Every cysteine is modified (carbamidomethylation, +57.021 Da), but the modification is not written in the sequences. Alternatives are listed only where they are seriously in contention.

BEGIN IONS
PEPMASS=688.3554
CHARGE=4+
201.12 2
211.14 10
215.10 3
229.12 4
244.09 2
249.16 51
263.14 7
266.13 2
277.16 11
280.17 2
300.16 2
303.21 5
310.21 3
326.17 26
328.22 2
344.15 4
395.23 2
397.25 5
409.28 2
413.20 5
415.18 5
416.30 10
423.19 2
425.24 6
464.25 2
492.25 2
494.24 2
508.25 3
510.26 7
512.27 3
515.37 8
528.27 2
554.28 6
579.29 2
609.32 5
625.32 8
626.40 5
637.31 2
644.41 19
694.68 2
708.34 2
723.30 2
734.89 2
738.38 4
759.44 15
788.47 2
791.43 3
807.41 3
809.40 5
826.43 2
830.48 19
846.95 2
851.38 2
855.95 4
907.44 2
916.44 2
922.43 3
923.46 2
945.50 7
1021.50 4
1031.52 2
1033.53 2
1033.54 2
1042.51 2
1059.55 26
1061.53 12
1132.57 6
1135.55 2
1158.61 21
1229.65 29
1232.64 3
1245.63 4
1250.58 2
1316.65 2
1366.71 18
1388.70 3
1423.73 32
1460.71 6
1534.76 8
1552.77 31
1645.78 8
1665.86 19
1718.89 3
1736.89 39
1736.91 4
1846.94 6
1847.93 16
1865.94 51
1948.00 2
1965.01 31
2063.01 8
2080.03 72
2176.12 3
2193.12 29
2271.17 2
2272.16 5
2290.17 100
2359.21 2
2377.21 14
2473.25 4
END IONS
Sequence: YLPSPLDVEAIEGHAVNDADEVIKR
Chance of being right: 0.99
Calculated mass: 2749.3923 Da
Precursor error: +0.1 ppm
Share of listed intensity explained: 83%
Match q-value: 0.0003
Protein match: Elongation factor G (fusA1, A0ABY3Z3I9)
Position in protein: 290-314
Observed mass: 2749.392 Da
Ion assignments: internal-LD-CO 201.12, internal-LP 211.14, internal-DV 215.10, internal-LD 229.12, a2 249.16, internal-GHA 266.13, b2 277.16, internal-VEA 300.16, y2 303.21, internal-PLD 326.17, internal-DVE 344.15, internal-LPSP 395.23, internal-SPLD 413.20, internal-DVEA 415.18, y3 416.30, internal-PLDV 425.24, y8-H2O^2+ 464.25, internal-PSPLD 510.26, y4 515.37, internal-PLDVE 554.28, internal-PLDVEA 625.32, y5-H2O 626.40, y5 644.41, y6 759.44, y7 830.48, y8 945.50, y19-H2O^2+ 1031.52, y9 1059.55, y10 1158.61, y11 1229.65, y12 1366.71, y13 1423.73, y14-H2O 1534.76, y14 1552.77, y15 1665.86, y16-H2O 1718.89, y16 1736.89, y17-H2O 1847.93, y17 1865.94, y18 1965.01, y19-NH3 2063.01, y19 2080.03, y20 2193.12, y21-H2O 2272.16, y21 2290.17, y22-H2O 2359.21, y22 2377.21

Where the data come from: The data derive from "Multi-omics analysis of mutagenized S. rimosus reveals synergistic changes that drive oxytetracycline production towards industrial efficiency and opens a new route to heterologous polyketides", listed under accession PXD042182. The sample originates from Streptomyces rimosus subsp. rimosus. The sample: material: cells. Digestion: trypsin. The instrument used was Q Exactive HF. Peaks come from MaxQuant's processed lists, in which most multiply charged fragments are given as 1+.